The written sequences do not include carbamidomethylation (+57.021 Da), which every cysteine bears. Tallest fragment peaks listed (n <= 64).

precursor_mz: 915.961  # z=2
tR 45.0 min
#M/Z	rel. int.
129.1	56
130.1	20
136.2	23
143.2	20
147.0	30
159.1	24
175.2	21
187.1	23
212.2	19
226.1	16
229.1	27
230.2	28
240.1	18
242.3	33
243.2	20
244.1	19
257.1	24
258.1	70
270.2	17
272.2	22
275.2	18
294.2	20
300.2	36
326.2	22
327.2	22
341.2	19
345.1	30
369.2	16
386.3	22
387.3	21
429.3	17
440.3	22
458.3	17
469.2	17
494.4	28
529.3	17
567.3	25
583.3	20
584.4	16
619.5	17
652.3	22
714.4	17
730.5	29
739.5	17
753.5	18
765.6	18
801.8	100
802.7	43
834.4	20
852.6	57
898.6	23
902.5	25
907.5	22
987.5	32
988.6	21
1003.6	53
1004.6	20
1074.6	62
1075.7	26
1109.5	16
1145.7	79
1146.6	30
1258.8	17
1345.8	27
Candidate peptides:
  NNPCSLAATTAHVSLFK [very strong]
PTMs: only the fixed ones
Formula: C79H127N23O25S
Calculated monoisotopic mass: 1829.9094 Da
Intensity explained: 41%
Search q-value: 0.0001
Neutral mass: 1829.907 Da
Order not fixed by the main ion series: T10-A11, H12-V13, S14-L15
Assignments: y1-H2O 129.1, y1 147.0, b2-NH3 212.2, b2 229.1, y2 294.2, b3 326.2, a4 458.3, b4-NH3 469.2, y4 494.4, y6 730.5, y14++ 753.5, y15++ 801.8, y8 902.5, y9 1003.6, y9 iso1 1004.6, y10 1074.6, y10 iso1 1075.7, y11 1145.7, y11 iso1 1146.6, y12 1258.8, y13 1345.8

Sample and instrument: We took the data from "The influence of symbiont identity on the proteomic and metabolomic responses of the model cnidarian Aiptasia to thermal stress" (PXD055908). The origin of the sample is Exaiptasia diaphana. Peptides were produced with trypsin as the protease. For these measurements the instrument was Orbitrap Fusion Lumos and fragmentation was done by HCD. Low-resolution MS/MS; allow 0.5 m/z on fragment masses.